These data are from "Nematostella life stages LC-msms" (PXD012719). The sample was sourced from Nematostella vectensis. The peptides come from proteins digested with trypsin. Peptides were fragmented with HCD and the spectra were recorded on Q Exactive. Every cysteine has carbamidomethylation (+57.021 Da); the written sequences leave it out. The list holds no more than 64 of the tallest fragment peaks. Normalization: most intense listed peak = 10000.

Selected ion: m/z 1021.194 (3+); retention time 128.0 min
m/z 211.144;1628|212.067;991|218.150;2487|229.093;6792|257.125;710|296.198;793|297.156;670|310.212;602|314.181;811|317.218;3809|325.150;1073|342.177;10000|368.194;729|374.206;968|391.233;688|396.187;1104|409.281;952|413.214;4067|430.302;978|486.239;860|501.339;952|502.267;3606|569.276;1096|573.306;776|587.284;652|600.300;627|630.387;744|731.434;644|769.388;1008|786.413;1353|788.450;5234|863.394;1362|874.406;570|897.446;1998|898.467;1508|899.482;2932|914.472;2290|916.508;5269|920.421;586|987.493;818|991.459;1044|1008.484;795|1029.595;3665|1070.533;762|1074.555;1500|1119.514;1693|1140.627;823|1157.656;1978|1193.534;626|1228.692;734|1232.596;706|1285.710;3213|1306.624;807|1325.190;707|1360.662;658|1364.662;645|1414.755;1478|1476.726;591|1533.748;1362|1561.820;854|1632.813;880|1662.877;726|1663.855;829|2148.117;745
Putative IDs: {"NNLAPLYQPGSMLTFEGAQIQGTEAIVAK": 0.99}
Mods: none; Chemical formula: C136H217N35O43S; Calculated mass: 3060.5590 Da; Backbone bonds with an ion: 20 of 28; Species: Nematostella vectensis
Annotation: 211.144 is internal PL; 212.067 is b2-NH3; 218.150 is y2; 229.093 is b2; 257.125 is internal GAQ; 314.181 is a3; 317.218 is y3; 325.150 is b3-NH3; 342.177 is b3; 374.206 is internal PLY; 396.187 is b4-NH3; 413.214 is b4; 430.302 is y4; 486.239 is internal PGSML; 501.339 is y5; 502.267 is internal PLYQ; 587.284 is internal PGSMLT; 630.387 is y6; 731.434 is y7; 769.388 is b7-NH3; 786.413 is b7; 788.450 is y8; 897.446 is b8-NH3; 899.482 is y9-NH3; 914.472 is b8; 916.508 is y9; 1029.595 is y10; 1074.555 is y21++; 1140.627 is y11-NH3; 1157.656 is y11; 1228.692 is y12; 1285.710 is y13; 1325.190 is y25++; 1414.755 is y14; 1561.820 is y15; 1662.877 is y16; 2148.117 is y21